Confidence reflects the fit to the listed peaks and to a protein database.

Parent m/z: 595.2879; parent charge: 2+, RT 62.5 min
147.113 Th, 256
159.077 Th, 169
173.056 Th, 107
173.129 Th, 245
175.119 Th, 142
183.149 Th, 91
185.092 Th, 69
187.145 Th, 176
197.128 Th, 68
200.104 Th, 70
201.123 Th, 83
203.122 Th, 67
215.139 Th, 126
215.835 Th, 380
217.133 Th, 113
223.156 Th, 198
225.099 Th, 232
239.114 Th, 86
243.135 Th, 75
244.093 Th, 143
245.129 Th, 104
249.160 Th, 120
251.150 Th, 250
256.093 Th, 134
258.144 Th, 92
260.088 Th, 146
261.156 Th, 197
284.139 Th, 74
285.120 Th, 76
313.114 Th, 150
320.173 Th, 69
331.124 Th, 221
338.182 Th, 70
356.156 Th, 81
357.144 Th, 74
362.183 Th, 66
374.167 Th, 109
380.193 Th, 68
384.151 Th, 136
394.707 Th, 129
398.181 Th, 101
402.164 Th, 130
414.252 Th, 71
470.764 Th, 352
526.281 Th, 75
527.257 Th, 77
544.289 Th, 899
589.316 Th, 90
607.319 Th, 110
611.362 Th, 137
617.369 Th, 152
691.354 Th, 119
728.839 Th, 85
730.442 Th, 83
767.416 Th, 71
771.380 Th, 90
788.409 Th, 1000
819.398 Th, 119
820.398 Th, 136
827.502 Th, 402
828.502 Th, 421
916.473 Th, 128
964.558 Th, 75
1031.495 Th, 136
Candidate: ASN(deam)GAPFPWNK (0.99)
Calculated monoisotopic mass: 1188.5564 Da
Source protein: Aminopeptidase (ERAP1, A0AAA9S835)
Position in protein: 52-62
Organism: Bos taurus
Observed mass: 1188.561 Da
Residues the ladder does not order: A1-S2, P8-W9
Ions assigned:
- y1+, 147.113
- y2+, 261.156
- y4+, 544.289
- y5+, 691.354
- y6+, 788.409
- y6++, 394.707
- y8+, 916.473
- y9+, 1031.495
- b2+, 159.077
- b4+, 331.124
- b5+, 402.164
- y4-H2O+, 526.281
- y4-NH3+, 527.257
- y6-NH3+, 771.380
- b3-H2O+, 256.093
- b4-H2O+, 313.114
- b5-H2O+, 384.151
- a5+, 374.167
- int(N(deam)GA), 244.093
- int(SN(deam)G), 260.088
- int(PWN), 398.181

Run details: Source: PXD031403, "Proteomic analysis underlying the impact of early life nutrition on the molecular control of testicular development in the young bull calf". Source organism: Bos taurus. Recorded for this sample: material: testes parenchyma. The digest was prepared with trypsin. Instrument used: Q Exactive. Fragmentation used: HCD.